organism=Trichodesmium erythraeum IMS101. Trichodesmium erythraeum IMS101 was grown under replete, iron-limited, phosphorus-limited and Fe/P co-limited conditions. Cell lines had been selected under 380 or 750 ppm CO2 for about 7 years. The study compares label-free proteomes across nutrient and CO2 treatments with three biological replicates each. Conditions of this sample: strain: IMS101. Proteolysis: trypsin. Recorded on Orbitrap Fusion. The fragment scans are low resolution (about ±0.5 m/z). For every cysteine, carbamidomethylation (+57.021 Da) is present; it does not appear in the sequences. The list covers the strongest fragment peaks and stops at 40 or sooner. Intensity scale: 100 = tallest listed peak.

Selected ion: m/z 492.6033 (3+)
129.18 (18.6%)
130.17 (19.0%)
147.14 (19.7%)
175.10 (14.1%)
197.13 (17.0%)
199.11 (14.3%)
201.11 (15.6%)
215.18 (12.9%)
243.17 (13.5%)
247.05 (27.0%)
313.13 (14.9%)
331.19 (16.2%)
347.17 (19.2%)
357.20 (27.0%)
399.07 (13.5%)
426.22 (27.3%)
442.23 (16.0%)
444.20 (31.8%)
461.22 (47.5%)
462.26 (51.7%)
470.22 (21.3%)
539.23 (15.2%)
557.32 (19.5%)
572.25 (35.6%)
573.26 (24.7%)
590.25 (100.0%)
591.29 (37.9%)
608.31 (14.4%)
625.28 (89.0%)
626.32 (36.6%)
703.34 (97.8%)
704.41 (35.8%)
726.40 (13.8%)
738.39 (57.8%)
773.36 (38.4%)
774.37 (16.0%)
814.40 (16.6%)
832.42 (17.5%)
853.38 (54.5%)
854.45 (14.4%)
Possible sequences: {"KVEISSELENSLK": "99%"}
Mods: none | Precursor error: +0.1 ppm | Explained intensity: 60% | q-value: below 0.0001 | Taxon: Trichodesmium erythraeum | Observed mass: 1474.788 Da | Order not fixed by the main ion series: K1-V2, S11-L12
Ions assigned:
590.25  y5
703.34  y6
625.28  y11²⁺
461.22  y4
773.36  b7
591.29  y5+i
704.41  y6+i
572.25  y5-H2O
444.20  b8²⁺ or y4-NH3
357.20  b3
470.22  b4
147.14  y1
557.32  b5
347.17  y3
832.42  y7
814.40  y7-H2O
774.37  b7+i
442.23  a4
539.23  b5-H2O
243.17  y2-NH3